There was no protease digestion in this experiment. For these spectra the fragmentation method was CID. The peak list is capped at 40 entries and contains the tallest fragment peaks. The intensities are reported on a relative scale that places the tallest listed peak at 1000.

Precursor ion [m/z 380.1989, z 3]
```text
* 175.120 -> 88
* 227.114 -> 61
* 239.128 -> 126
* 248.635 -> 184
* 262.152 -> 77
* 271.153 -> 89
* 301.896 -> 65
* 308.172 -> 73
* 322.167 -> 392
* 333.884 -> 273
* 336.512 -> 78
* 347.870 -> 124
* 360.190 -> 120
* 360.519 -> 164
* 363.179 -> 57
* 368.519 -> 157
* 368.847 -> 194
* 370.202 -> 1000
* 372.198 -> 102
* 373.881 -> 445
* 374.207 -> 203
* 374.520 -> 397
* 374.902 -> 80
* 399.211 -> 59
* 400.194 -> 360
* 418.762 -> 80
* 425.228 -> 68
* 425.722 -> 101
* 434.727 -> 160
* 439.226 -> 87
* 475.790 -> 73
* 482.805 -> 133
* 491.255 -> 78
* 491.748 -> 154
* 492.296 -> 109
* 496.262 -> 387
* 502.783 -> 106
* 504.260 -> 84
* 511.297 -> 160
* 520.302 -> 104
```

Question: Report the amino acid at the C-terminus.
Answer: Arginine (R).

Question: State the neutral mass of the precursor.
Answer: The value is 1137.575 Da, the product of (m/z − 1.00728) and 3.

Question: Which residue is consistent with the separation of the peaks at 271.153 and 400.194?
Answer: Observed difference: 129.041. Matching residue: glutamate (E). Residue mass: 129.043.

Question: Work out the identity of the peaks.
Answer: 175.120: y1 +R | 262.152: y2 +S | 399.211: y3 +H | 496.262: y4 +P | 248.635: y4²⁺ | 370.202: y6²⁺ +SR | 434.727: y7²⁺ +E | 271.153: b3 +GGR | 400.194: b4 +E | 322.167: b6²⁺ +SR | 439.226: b8²⁺ +PH | 425.722: y7-H2O²⁺ | 504.260: y8-NH3²⁺ | 372.198: a4 | 374.520: parent-NH3³⁺

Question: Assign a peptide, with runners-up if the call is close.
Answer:
* GGRESRPHSR: confident

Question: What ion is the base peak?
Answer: The ion at m/z 370.202 is y6²⁺, corresponding to the last 6 residues (SRPHSR), charge 2+.